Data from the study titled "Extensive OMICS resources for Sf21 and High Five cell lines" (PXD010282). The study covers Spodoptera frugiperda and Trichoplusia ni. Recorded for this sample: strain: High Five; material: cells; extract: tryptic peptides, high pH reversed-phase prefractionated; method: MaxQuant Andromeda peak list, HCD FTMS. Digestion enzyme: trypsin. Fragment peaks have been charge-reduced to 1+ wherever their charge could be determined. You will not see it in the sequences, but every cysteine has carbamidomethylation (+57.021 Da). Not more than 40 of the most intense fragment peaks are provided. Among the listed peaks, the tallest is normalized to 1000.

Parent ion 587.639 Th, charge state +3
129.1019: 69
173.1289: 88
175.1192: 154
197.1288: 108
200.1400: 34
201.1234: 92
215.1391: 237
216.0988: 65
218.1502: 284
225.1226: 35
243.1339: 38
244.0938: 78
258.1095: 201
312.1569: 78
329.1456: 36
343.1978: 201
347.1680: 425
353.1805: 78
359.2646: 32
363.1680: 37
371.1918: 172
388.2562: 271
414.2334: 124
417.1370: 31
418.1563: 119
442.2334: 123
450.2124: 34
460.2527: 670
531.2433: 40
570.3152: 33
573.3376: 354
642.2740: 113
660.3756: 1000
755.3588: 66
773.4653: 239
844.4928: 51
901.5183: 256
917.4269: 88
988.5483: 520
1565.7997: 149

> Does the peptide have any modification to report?
No.

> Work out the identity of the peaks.
175.1192 = y1, 347.1680 = y3, 460.2527 = y4, 573.3376 = y5, 660.3756 = y6, 773.4653 = y7, 844.4928 = y8, 901.5183 = y9, 988.5483 = y10, 243.1339 = b2, 917.4269 = b9, 442.2334 = y4-18, 414.2334 = y8-17(2+), 225.1226 = b2-18, 312.1569 = b3-18, 642.2740 = b6-18, 755.3588 = b7-18, 215.1391 = a2, 173.1289 = int. IS-28, 201.1234 = int. IS, 216.0988 = int. SQ, 244.0938 = int. QD, 418.1563 = int. SSQD

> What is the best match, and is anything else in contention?
EISSQDISGALSLIGDR
Conf.: 99%

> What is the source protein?
SFRICE_005084 (SFRICE_005084, A0A2H1VJT2, Spodoptera frugiperda), residues 45 to 61; it is shared, with other genes numbering 2.